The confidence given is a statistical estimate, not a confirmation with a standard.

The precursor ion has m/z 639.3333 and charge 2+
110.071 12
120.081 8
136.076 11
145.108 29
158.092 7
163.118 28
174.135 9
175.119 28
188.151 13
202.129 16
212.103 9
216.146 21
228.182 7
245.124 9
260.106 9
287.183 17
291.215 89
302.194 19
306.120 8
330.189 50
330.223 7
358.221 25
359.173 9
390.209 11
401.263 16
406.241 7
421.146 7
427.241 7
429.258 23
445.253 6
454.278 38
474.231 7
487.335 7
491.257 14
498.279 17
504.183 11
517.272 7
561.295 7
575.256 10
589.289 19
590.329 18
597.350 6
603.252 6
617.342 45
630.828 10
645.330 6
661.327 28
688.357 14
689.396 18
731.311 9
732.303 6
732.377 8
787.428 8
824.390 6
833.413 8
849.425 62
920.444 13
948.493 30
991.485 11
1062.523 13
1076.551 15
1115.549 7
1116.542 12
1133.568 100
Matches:
* [iTRAQ4plex]-AAASTDYYK[iTRAQ4plex]: 0.99
Modifications: an iTRAQ 4-plex tag on the N-terminus and an iTRAQ 4-plex tag on K9
Molecular formula: C52[13C]6H88N12[15N]2O18
Theoretical neutral mass: 1276.6543 Da
Precursor mass error: -1.8 ppm
Share of listed intensity explained: 35%
Bonds covered: 7 of 8
Source protein: Pyruvate dehydrogenase E1 component subunit alpha, somatic form, mitochondrial (Pdha1, P35486)
Species: Mus musculus
Neutral mass: 1276.652 Da
Labelled peaks:
imm Y 136.076
tag ion 145.108
a1+ 188.151
b1+ 216.146
b2+ 287.183
y1+ 291.215
a3+ 330.223
b3+ 358.221
b4-H2O+ 427.241
b4+ 445.253
y2+ 454.278
y3+ 617.342
b6+ 661.327
b7+ 824.390
y5+ 833.413
y6+ 920.444
y7+ 991.485
y8+ 1062.523

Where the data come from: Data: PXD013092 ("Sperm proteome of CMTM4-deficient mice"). The analysed material came from Mus musculus. Sample details: material: sperm; itraq mix: Cmtm4 knockout and wild type. Enzyme: trypsin. The experiment used Q Exactive as its mass spectrometer.